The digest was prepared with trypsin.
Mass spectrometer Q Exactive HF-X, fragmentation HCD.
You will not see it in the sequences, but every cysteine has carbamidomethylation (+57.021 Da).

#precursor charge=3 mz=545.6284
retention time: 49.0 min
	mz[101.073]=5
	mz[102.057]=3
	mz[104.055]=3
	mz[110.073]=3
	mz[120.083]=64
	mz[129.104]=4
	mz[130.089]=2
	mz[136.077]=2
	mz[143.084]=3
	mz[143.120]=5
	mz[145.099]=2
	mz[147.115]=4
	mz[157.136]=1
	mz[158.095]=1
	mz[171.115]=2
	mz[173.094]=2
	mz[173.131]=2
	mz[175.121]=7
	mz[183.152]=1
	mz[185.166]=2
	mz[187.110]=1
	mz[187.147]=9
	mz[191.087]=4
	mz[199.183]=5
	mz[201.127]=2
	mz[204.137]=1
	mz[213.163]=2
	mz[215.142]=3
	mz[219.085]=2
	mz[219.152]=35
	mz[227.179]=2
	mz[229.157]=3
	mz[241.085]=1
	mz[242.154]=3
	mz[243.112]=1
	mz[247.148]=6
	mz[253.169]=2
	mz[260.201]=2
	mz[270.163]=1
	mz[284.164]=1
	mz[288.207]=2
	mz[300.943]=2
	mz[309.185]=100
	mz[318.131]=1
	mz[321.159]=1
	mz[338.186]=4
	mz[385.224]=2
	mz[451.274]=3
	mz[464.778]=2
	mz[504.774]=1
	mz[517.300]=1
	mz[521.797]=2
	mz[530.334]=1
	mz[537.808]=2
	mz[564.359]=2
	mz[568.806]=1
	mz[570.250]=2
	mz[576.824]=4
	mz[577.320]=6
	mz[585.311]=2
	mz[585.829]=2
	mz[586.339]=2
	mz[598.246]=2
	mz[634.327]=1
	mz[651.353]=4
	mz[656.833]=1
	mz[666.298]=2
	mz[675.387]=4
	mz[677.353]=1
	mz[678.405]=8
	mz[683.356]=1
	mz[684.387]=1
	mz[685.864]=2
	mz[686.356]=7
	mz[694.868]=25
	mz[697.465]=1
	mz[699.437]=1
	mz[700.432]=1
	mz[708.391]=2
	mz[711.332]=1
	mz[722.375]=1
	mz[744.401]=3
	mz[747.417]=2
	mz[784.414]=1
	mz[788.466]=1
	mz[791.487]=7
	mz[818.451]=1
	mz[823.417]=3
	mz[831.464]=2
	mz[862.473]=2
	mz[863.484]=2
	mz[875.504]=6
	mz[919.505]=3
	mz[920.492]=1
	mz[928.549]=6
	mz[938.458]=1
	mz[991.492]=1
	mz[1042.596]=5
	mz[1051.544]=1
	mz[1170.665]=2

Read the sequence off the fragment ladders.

Precursor m/z 545.6284 at 3+ works out to 1633.863 Da neutral mass.

From a start of water plus a proton (19.018), the y ions read from the C-terminal end:
y1 175.121: +156.103 = R
y2 338.186: +163.065 = Y
y3 451.274: +113.088 = L/I
y4 564.359: +113.085 = L/I
y5 678.405: +114.046 = N
y6 791.487: +113.082 = L/I
y7 928.549: +137.062 = H
y8 1042.596: +114.047 = N
y9 1170.665: +128.069 = Q
Step from the final y ion to the whole peptide (MH+): 464.21 = a gap, not read here

Combined: [464.21]QNHLNLLYR. These steps give only the mass of each gap. L = Leu or Ile.

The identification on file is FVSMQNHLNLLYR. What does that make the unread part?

464.21: FVSM, 464.209 by calculation
Total: 1633.840 Da calculated, 1633.863 Da from the precursor.

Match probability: 99%
Interpreted peaks:
F immonium 120.083
a2 219.152
y11(2+) 694.868
y5 678.405
y1 175.121
y11-NH3(2+) 686.356
y6 791.487
y9-NH3(2+) 577.320
y7 928.549
b2 247.148
y8 1042.596
Q immonium 101.073
internal LL-CO 199.183
y10(2+) 651.353
internal SM-CO 191.087
y2 338.186
M immonium 104.055
H immonium 110.073
y12(2+) 744.401
y3 451.274
Y immonium 136.077
y7(2+) 464.778
internal LL 227.179
y9(2+) 585.829
y4 564.359
internal SM 219.085
y11-H2O(2+) 685.864
y8(2+) 521.797
y9 1170.665
y1-NH3 158.095
internal QN 243.112
internal VS 187.110
y2-NH3 321.159
b12-NH3(2+) 722.375